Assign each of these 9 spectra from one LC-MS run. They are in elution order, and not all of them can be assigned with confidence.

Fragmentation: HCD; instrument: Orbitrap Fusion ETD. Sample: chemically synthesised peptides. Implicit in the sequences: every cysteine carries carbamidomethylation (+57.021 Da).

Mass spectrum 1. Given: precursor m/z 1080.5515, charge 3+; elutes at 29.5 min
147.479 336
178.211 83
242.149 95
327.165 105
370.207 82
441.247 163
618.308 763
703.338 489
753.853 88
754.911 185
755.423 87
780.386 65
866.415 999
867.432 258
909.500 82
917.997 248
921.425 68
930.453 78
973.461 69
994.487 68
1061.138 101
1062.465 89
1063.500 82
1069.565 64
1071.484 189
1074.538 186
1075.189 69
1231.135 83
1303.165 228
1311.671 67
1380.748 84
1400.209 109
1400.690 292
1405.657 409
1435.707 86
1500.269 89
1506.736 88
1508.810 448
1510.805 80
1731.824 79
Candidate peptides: {"LQQAPNQPKIYVQPQTPQSQM[Oxidation]SLPASSEK": "90%"}
Precursor error: +1.1 ppm
Bond coverage: 9 of 28
Fragment annotation: 618.308 y6, 1405.657 y13, 703.338 y13++, 1506.736 y14, 753.853 y14++, 1731.824 y16, 866.415 y16++, 930.453 y17++, 1400.209 y25++, 1435.707 y26++, 242.149 b2, 370.207 b3, 441.247 b4, 780.386 b7, 1380.748 b12, 1508.810 b13, 754.911 b13++, 917.997 b16++, 1311.671 b23++, 921.425 y17-H2O++, 909.500 b16-NH3++, 1303.165 b23-NH3++, 1074.538 parent-H2O+++, 327.165 int(PQT), 755.423 b13++ isotope, 1400.690 y25++ isotope

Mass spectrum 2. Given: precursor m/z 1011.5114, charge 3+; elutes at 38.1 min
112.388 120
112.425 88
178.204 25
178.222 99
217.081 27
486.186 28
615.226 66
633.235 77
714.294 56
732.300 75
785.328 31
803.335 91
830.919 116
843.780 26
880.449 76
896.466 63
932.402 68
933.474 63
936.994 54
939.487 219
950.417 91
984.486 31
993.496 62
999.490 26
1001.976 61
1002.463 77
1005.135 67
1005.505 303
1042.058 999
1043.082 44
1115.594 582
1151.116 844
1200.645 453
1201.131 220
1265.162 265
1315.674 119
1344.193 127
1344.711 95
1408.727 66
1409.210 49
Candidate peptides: {"TDEGTEVAFPLLVSHRSQPQQPSQPQR": "99%"}
Precursor error: +0.4 ppm
Bond coverage: 12 of 26
Fragment annotation: 830.919 y14++, 880.449 y15++, 936.994 y16++, 1042.058 y18++, 1115.594 y19++, 1151.116 y20++, 1200.645 y21++, 1265.162 y22++, 1315.674 y23++, 1344.193 y24++, 896.466 y24+++, 1408.727 y25++, 939.487 y25+++, 217.081 b2, 633.235 b6, 732.300 b7, 803.335 b8, 950.417 b9, 984.486 b18++, 486.186 b5-H2O, 615.226 b6-H2O, 714.294 b7-H2O, 785.328 b8-H2O, 932.402 b9-H2O, 1005.505 parent-H2O+++, 1201.131 y21++ isotope, 1344.711 y24++ isotope, 1409.210 y25++ isotope

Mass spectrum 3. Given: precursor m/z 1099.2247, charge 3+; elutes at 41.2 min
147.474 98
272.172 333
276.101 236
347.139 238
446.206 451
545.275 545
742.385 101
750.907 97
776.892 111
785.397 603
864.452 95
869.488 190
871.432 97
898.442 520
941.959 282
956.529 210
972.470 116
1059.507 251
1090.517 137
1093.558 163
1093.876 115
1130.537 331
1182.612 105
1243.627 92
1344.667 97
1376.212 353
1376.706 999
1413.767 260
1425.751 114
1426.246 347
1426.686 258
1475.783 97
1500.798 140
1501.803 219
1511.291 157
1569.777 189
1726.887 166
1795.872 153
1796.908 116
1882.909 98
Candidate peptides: {"M[Oxidation]QAVVPLNKMTAISPEPQTLASTEQNEVPR": "99%"}
Precursor error: -2.0 ppm
Bond coverage: 15 of 29
Fragment annotation: 272.172 y2, 742.385 y6, 871.432 y7, 972.470 y8, 1059.507 y9, 1130.537 y10, 1243.627 y11, 1344.667 y12, 1569.777 y14, 785.397 y14++, 1795.872 y16, 898.442 y16++, 1882.909 y17, 941.959 y17++, 1376.212 y25++, 1425.751 y26++, 276.101 b2, 347.139 b3, 446.206 b4, 545.275 b5, 1413.767 b13, 1500.798 b14, 750.907 b14++, 1726.887 b16, 776.892 y14-NH3++, 1501.803 y28-H2O++, 1093.558 parent-NH3+++, 1093.876 parent-NH3+++ isotope, 1376.706 y25++ isotope, 1426.246 y26++ isotope

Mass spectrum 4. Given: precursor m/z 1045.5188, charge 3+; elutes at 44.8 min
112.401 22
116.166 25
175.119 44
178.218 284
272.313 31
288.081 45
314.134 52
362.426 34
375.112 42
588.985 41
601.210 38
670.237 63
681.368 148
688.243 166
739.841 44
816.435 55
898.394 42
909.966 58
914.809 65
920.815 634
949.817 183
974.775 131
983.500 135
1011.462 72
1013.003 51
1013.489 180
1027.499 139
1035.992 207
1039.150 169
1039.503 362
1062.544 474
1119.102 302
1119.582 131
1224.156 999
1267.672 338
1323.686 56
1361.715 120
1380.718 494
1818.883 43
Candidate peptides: {"DGDSPESPILGTFTGAEVPSHLTSNSHILR": "90%"}
Precursor error: +0.9 ppm
Bond coverage: 10 of 29
Fragment annotation: 175.119 y1, 1361.715 y12, 681.368 y12++, 909.966 y17++, 983.500 y18++, 1062.544 y20++, 1119.102 y21++, 1224.156 y23++, 1267.672 y24++, 1380.718 y26++, 949.817 y27+++, 288.081 b3, 375.112 b4, 601.210 b6, 688.243 b7, 898.394 b9, 1011.462 b10, 1323.686 y25-NH3++, 670.237 b7-H2O, 1039.503 parent-H2O+++, 314.134 int(SPE)

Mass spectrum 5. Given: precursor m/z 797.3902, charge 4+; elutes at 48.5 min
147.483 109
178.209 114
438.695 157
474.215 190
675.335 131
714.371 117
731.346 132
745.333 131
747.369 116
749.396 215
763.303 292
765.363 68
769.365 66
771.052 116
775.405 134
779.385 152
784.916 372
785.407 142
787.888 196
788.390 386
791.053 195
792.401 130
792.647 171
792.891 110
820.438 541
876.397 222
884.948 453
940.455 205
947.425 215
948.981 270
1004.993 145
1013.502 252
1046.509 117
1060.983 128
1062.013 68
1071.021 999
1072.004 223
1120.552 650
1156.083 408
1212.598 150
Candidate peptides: {"MATDSWALAVDEQEAAAESLSNLHLKEEK": "90%"}
Precursor error: +4.1 ppm
Bond coverage: 10 of 28
Fragment annotation: 749.396 y13++, 784.916 y14++, 820.438 y15++, 884.948 y16++, 948.981 y17++, 1013.502 y18++, 1071.021 y19++, 1120.552 y20++, 747.369 y20+++, 1156.083 y21++, 771.052 y21+++, 1212.598 y22++, 763.303 b7, 876.397 b8, 947.425 b9, 1046.509 b10, 940.455 y17-NH3++, 1004.993 y18-NH3++, 1062.013 y19-H2O++, 792.891 parent-H2O++++, 785.407 y14++ isotope

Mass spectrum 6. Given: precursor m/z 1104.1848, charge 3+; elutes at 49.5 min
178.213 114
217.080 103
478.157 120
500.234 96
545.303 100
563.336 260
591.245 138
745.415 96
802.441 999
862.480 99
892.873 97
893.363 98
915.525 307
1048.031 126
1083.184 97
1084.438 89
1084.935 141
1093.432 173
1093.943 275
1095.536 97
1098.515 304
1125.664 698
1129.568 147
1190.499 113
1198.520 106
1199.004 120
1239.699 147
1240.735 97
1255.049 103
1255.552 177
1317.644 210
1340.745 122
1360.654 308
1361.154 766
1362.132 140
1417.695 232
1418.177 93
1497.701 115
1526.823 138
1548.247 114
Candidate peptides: {"SETCISNDFYSHM[Oxidation]PVGETNPLIGSLLQER": "90%"}
Precursor error: +1.3 ppm
Bond coverage: 11 of 28
Fragment annotation: 545.303 y4, 745.415 y6, 802.441 y7, 915.525 y8, 1125.664 y10, 563.336 y10++, 1239.699 y11, 1340.745 y12, 1526.823 y14, 1360.654 y24++, 217.080 b2, 478.157 b4, 591.245 b5, 892.873 b15++, 1093.432 b19++, 1198.520 b21++, 1255.049 b22++, 1084.438 b19-H2O++, 1084.935 b19-NH3++, 1098.515 parent-NH3+++, 893.363 b15++ isotope, 1093.943 b19++ isotope, 1199.004 b21++ isotope, 1255.552 b22++ isotope, 1361.154 y24++ isotope

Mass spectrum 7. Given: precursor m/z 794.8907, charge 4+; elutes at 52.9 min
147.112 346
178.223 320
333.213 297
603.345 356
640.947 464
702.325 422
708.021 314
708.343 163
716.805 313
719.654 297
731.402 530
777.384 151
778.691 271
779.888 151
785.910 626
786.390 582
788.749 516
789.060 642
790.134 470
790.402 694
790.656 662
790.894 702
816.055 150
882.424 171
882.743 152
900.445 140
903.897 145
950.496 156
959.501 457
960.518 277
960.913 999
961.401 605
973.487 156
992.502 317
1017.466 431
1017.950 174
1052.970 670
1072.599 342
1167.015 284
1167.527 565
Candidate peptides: {"YLHCHGVSDTFDPYLDIALDIQAAQSVK": "90%"}
Precursor error: +1.6 ppm
Bond coverage: 11 of 27
Fragment annotation: 147.112 y1, 333.213 y3, 603.345 y6, 731.402 y7, 959.501 y9, 1072.599 y10, 716.805 b12++, 960.913 b16++, 640.947 b16+++, 1017.466 b17++, 1052.970 b18++, 702.325 b18+++, 1167.015 b20++, 816.055 b21+++, 882.424 b23+++, 790.402 parent-H2O++++, 790.656 parent-NH3++++, 790.894 parent-NH3++++ isotope, 960.518 y9 isotope, 961.401 b16++ isotope, 1167.527 b20++ isotope

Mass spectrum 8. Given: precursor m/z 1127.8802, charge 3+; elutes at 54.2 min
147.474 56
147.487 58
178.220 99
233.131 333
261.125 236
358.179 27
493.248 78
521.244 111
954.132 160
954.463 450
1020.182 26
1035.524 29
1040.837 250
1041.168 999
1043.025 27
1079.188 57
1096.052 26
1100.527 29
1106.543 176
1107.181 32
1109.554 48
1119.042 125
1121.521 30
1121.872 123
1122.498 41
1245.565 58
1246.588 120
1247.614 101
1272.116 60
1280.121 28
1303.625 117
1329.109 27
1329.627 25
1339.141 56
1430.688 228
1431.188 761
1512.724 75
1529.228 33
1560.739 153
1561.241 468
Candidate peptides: {"M[Oxidation]LPYPSALGDQYWEEILLPKNGENVETMK": "60%"}
Fragment annotation: 1246.588 y11, 1303.625 y22++, 1339.141 y23++, 1431.188 y25++, 1512.724 y26++, 1561.241 y27++, 1041.168 y27+++, 261.125 b2, 358.179 b3, 521.244 b4, 233.131 a2, 493.248 a4, 1106.543 parent-CH4SO+++, 1121.872 parent-H2O+++

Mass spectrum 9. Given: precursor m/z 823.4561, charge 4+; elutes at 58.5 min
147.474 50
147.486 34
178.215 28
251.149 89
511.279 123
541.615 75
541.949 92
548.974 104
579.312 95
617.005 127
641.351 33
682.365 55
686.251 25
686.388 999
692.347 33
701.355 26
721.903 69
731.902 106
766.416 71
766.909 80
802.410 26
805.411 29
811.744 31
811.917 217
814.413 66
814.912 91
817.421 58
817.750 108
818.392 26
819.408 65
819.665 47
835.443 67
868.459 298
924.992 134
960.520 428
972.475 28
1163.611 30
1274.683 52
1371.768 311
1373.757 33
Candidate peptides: {"HIPPCIHIPLANVCILAPPM[Oxidation]LNPIIYGIK": "90%"}
Precursor error: +1.4 ppm
Bond coverage: 7 of 28
Fragment annotation: 1371.768 y12, 686.388 y12++, 721.903 y13++, 251.149 b2, 682.365 b12++, 731.902 b13++, 811.917 b14++, 541.615 b14+++, 868.459 b15++, 579.312 b15+++, 924.992 b16++, 617.005 b16+++, 960.520 b17++, 541.949 b14+++ isotope